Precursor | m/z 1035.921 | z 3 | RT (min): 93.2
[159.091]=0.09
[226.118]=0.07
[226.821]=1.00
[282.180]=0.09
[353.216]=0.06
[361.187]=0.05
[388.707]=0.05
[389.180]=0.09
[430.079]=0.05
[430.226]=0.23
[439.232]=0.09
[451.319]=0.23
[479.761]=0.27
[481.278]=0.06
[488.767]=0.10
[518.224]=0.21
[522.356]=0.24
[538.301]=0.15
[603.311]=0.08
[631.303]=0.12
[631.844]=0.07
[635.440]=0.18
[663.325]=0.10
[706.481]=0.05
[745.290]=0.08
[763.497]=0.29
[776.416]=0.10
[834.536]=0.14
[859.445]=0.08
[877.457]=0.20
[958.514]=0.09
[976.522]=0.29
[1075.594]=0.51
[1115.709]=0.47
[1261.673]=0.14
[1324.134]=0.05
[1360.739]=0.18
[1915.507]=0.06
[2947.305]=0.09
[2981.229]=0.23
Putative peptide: [+304.2071]-DENITVVWVPGAYELPLAAGALAK[+304.2071]
P(correct): 99%
Mods: a TMTpro tag on the N-terminus and a TMTpro tag on K24 | Monoisotopic mass: 3104.7407 Da | Intensity explained: 61% | Backbone bonds with an ion: 14 of 23 | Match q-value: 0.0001 | Measured neutral mass: 3104.741 Da | Residues whose order the peaks leave open: D1-N3, P10-L15, P16-A18
Annotation:
159.091  imm W
226.118  int. PGA
282.180  int. PLA
353.216  int. PLAA
389.180  int. PGAY
451.319  y1
481.278  int. PLAAGA
518.224  int. PGAYE
522.356  y2
631.303  int. PGAYEL
635.440  y3
663.325  b3
706.481  y4
763.497  y5
776.416  b4
834.536  y6
859.445  b5-H2O
877.457  b5
958.514  b6-H2O
976.522  b6
1075.594  b7
1115.709  y9
1261.673  b8
1360.739  b9

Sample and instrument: Protease for the digest: trypsin. Data acquired on Orbitrap Fusion Lumos.